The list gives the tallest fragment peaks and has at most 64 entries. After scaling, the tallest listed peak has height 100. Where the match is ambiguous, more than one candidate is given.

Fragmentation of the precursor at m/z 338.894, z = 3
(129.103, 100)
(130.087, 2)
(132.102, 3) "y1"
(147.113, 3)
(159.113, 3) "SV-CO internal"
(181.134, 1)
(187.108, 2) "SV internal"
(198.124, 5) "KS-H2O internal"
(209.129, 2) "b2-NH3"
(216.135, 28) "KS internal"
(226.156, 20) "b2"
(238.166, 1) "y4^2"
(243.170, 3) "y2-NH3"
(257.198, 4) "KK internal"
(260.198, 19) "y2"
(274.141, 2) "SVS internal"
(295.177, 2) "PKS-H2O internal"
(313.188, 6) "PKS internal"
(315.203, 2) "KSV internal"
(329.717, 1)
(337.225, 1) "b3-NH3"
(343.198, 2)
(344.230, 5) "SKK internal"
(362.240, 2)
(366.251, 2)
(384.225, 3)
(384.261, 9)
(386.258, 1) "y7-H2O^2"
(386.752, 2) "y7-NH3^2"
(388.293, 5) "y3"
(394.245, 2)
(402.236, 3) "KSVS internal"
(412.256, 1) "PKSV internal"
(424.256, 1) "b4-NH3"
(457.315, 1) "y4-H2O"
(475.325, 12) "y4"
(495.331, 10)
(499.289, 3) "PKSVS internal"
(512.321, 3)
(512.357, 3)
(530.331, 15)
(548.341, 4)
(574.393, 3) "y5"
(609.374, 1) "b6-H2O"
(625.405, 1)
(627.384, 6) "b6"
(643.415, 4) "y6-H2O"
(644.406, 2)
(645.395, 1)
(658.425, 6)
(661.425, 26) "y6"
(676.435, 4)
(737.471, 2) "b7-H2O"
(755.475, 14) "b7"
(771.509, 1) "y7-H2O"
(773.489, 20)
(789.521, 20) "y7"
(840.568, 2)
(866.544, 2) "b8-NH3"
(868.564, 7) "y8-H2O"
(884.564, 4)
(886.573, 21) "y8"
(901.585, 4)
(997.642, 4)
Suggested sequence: KPKSVSKKL - 99%
Modifications: none
Elemental formula: C46H87N13O12
Calculated monoisotopic mass: 1013.6597 Da
Intensity explained: 54%
Bond coverage: 8 of 8
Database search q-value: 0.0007
Protein: E3 ubiquitin-protein ligase TRIM22 (TRIM22, Q8IYM9)
Precursor neutral mass: 1013.660 Da
Order taken from the database: none

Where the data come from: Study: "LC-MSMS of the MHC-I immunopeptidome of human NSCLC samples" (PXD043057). Source species: Homo sapiens. Recorded for this sample: material: lung tumor tissue; clinical group: non-small cell lung carcinoma; extract: MHC class I immunoprecipitation (W6/32), eluted peptides. Proteolytic digestion was not part of the sample preparation. The data come from orbitrap.